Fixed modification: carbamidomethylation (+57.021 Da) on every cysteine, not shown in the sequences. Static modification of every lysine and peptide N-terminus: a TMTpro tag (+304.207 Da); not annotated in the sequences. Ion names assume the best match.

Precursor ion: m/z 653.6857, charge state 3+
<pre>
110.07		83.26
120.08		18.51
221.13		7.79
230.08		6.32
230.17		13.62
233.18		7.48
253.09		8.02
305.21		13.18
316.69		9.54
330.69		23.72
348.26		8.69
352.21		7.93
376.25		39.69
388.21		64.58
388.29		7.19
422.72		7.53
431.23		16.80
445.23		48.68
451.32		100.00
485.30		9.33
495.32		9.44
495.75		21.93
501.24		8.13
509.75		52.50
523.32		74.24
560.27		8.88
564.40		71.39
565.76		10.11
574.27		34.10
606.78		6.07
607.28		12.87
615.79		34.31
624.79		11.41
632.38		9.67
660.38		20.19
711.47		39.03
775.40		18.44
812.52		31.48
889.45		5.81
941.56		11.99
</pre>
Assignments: 110.07 imm. H | 120.08 imm. F | 230.08 internal-DN | 253.09 internal-HD | 305.21 intact tag | 330.69 b3 2+ | 348.26 a1 | 376.25 b1 | 388.21 b4 2+ | 445.23 b5 2+ | 451.32 y1 | 495.32 a2 | 501.24 b6-NH3 2+ | 509.75 b6 2+ | 523.32 b2 | 564.40 y2 | 565.76 b7-NH3 2+ | 574.27 b7 2+ | 615.79 b8-H2O 2+ | 624.79 b8 2+ | 632.38 a3 | 660.38 b3 | 711.47 y3 | 775.40 b4 | 812.52 y4 | 889.45 b5 | 941.56 y5
Suggested sequence: AFHDNEETFLK (99%)
PTMs: only the fixed ones
Molecular formula: C77[13C]14H137N17[15N]4O26
Precursor error: -2.1 ppm
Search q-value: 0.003
From protein: Albumin (ALB, P02768)
Location: 150-160
Precursor neutral mass: 1958.035 Da
Peptide ends: one end was not made by the enzyme
Order not shown by the fragments: none

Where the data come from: Biological source: Homo sapiens. The protease here was trypsin. Acquired on Orbitrap Exploris 480 with HCD.